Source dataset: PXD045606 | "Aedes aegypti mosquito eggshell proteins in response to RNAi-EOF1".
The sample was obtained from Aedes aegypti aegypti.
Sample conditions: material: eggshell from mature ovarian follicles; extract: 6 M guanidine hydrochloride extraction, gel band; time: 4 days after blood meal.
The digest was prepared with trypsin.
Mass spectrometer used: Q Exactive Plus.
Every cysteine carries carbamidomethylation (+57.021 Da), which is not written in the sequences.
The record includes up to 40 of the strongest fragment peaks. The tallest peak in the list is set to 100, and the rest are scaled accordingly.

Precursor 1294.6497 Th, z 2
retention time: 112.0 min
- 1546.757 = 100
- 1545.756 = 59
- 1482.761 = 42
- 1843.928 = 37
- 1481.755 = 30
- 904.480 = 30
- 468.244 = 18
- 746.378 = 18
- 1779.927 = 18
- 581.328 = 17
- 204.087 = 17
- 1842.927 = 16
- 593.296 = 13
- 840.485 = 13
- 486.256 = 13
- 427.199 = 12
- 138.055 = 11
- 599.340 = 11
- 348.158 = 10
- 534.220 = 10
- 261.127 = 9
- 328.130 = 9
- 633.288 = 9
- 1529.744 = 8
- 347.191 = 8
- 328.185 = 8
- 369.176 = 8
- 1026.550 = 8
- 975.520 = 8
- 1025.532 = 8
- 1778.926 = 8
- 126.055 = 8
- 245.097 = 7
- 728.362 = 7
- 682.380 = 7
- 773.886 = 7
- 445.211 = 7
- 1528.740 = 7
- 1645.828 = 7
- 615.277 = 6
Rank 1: IVDASIM(+15.99)PTVPSGNTNAPTIM(+15.99)VAEK
Match probability: 90%
Other contenders: -
Calculated mass: 2587.2873 Da | Error: -1.0 ppm | Matched intensity: 75% | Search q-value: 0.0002 | Measured neutral mass: 2587.285 Da | Order not shown by the fragments: I1-D3, A4-S5, P8-V10, P11-N16, P18-I20, M21-V22, A23-K25
Annotation:
| m/z | ion |
|---|---|
| 245.10 | int M(+15.99)P |
| 261.13 | int IM(+15.99) |
| 328.19 | b3 |
| 347.19 | y3 |
| 348.16 | int SIM(+15.99) |
| 445.21 | int SIM(+15.99)P |
| 468.24 | b5-H2O |
| 486.26 | b5 |
| 581.33 | b6-H2O |
| 593.30 | y5 |
| 599.34 | b6 |
| 682.38 | b7-CH4SO |
| 728.36 | b7-H2O |
| 746.38 | b7 |
| 840.49 | y8-CH4SO |
| 904.48 | y8 |
| 975.52 | y9 |
| 1025.53 | b10-H2O |
| 1481.76 | y15-CH4SO |
| 1482.76 | y15-CH4SO iso1 |
| 1528.74 | y15-NH3 |
| 1529.74 | y15-NH3 iso1 |
| 1545.76 | y15 |
| 1546.76 | y15 iso1 |
| 1778.93 | y18-CH4SO |
| 1842.93 | y18 |